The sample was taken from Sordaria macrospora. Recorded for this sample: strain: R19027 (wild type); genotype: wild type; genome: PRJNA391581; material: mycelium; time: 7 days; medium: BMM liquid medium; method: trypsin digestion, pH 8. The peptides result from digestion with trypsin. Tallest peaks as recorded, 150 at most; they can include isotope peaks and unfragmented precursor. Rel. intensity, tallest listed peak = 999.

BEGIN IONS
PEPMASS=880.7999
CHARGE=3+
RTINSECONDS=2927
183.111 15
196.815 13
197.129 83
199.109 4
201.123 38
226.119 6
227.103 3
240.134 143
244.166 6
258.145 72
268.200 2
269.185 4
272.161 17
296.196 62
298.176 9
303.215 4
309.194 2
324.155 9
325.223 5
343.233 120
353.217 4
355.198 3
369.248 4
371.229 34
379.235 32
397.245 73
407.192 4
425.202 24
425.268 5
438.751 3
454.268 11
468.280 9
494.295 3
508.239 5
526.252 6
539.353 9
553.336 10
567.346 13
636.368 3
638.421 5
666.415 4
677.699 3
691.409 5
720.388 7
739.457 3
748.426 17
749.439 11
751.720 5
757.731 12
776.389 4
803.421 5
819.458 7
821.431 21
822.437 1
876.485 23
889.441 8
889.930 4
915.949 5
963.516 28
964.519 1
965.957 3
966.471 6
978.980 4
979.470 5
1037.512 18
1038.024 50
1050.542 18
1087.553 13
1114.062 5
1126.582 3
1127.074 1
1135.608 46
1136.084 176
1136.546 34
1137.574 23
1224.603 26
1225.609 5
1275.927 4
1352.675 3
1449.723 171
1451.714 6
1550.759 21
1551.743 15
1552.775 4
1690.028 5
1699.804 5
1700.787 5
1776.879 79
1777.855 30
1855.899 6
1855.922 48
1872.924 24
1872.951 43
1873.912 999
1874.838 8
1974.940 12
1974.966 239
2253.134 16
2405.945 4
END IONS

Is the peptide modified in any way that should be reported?
No, none.

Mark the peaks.
303.215 -> y2 +KR | 691.409 -> y6 | 748.426 -> y7 +G | 819.458 -> y8 +A | 876.485 -> y9 +G | 438.751 -> y9++ | 963.516 -> y10 +S | 1050.542 -> y11 +S | 1137.574 -> y12 +S | 1224.603 -> y13 +S | 1352.675 -> y14 +Q | 1449.723 -> y15 +P | 1550.759 -> y16 +T | 1776.879 -> y18 +PE | 1873.912 -> y19 +P | 1974.966 -> y20 +T | 1037.512 -> y21++ +V | 201.123 -> b2 +VT | 258.145 -> b3 +G | 371.229 -> b4 +L | 468.280 -> b5 +P | 567.346 -> b6 +V | 666.415 -> b7 +V | 1855.922 -> y19-H2O | 978.980 -> y20-H2O++ | 979.470 -> y20-NH3++ | 2253.134 -> y23-NH3 | 1126.582 -> y23-H2O++ | 183.111 -> b2-H2O | 240.134 -> b3-H2O | 353.217 -> b4-H2O | 343.233 -> a4 | 539.353 -> a6 | 638.421 -> a7 | 197.129 -> internal PV | 226.119 -> internal PQ | 227.103 -> internal PE | 272.161 -> internal TGL | 296.196 -> internal PVV | 298.176 -> internal VTP | 324.155 -> internal PPE | 397.245 -> internal PVVT | 425.202 -> internal TPPE | 494.295 -> internal PVVTP | 964.519 -> y10 iso1 | 1127.074 -> y23-H2O++ iso1 | 1225.609 -> y13 iso1

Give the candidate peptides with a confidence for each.
  VTGLPVVTPPETPQSSSSGAGSTSLKR - 99%

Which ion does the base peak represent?
Assignment for m/z 1873.912: y19, i.e. the last 19 residues (PPETPQSSSSGAGSTSLKR), charge 1+.

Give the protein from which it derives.
CAC2 (cac2, A0A8S9A1E3), residues 659 to 685.

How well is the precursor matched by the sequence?
From the calculated m/z, 880.7995, an error of +0.5 ppm follows.